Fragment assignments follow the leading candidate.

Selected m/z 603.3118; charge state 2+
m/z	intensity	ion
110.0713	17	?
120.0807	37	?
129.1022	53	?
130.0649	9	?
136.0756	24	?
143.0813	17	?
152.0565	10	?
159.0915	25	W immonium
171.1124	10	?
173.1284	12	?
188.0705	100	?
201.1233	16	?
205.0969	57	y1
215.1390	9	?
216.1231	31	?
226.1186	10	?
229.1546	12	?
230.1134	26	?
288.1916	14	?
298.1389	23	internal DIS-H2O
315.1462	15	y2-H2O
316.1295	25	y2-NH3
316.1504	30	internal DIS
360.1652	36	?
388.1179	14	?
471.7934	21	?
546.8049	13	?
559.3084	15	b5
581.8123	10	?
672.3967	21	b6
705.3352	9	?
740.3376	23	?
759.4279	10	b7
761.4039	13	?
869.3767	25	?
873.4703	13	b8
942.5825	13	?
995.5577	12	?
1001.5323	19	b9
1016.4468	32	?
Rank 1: KTLTDISNQW
Confidence in the match: 99%
Next best: none found
Modifications: none
Formula: C53H84N14O18
Calculated monoisotopic mass: 1204.6088 Da
Share of listed intensity explained: 29%
Observed mass: 1204.609 Da

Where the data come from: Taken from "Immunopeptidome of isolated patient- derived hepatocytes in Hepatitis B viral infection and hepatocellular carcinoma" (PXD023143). The sample was sourced from Homo sapiens. The peptides were measured without protease digestion. The peptide ions were fragmented by HCD; the mass spectrometer was Orbitrap Fusion Lumos.